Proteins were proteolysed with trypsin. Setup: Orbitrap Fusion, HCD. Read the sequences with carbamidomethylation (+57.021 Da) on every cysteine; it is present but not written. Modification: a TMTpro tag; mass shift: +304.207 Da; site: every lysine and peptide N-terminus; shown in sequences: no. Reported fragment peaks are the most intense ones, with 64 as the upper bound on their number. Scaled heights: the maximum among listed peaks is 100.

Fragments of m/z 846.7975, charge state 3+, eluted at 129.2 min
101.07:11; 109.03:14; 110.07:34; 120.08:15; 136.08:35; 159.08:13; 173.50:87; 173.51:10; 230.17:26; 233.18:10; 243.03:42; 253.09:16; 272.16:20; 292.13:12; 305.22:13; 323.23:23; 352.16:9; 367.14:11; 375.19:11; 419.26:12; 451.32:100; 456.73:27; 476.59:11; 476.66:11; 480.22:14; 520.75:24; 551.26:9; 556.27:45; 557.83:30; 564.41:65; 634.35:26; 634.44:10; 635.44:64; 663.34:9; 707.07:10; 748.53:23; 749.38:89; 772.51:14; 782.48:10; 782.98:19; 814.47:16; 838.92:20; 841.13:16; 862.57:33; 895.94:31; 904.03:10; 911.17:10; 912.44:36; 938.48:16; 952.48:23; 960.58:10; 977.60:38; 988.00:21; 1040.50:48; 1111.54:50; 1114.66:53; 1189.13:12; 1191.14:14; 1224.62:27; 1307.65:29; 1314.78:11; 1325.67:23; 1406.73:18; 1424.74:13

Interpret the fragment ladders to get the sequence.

The precursor has m/z 846.7975 and charge 3+, which gives a neutral mass of 2537.371 Da.

Series: y; read from: C-terminus; start: water plus a proton (19.018):
y1 451.32: +432.30 = K(+304.21)
y2 564.41: +113.09 = L/I
y3 635.44: +71.03 = A
y4 748.53: +113.09 = L/I
y5 862.57: +114.04 = N
y6 977.60: +115.03 = D
y7 1114.66: +137.06 = H
y9 1314.78: +200.12 = a gap (could be L/I + S, or T + V, in either order)
Last y -> MH+ (whole peptide): 1223.60 = a stretch that the mass alone does not identify

b ladder, starting at 1.007 for a proton, read from the N-terminus:
b1 419.26: +418.25 = N with the terminal +304.21
b3 634.35: +215.09 = a gap (could be N + T, or Q + S, in either order)
b4 749.38: +115.03 = D
b5 912.44: +163.06 = Y
b6 1040.50: +128.06 = Q
b7 1111.54: +71.04 = A
b8 1224.62: +113.08 = L/I
b9 1325.67: +101.05 = T
b10 1424.74: +99.07 = V

Result: N(215.09 Da)DYQALTVHDNLALK, incomplete where a mass is shown. I and L are not distinguished.

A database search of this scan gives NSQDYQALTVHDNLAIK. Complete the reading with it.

The gap of 215.09 is SQ, calculated 215.091.
The peptide's calculated mass is 2537.373 Da.

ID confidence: 0.99
Ion assignments:
* 451.32 = y1
* 564.41 = y2
* 635.44 = y3
* 748.53 = y4
* 862.57 = y5
* 977.60 = y6
* 1114.66 = y7
* 557.83 = y7++
* 1314.78 = y9
* 419.26 = b1
* 634.35 = b3
* 749.38 = b4
* 912.44 = b5
* 1040.50 = b6
* 1111.54 = b7
* 1224.62 = b8
* 1325.67 = b9
* 1424.74 = b10
* 838.92 = b12++
* 895.94 = b13++
* 952.48 = b14++
* 988.00 = b15++
* 960.58 = y6-NH3
* 1307.65 = b9-H2O
* 1406.73 = b10-H2O
* 841.13 = precursor-NH3+++
* 253.09 = internal-HD
* 292.13 = internal-YQ
* 352.16 = internal-VHD
* 367.14 = internal-HDN
* 480.22 = internal-HDNL
* 101.07 = immonium Q
* 110.07 = immonium H
* 136.08 = immonium Y
* 305.22 = cleaved tag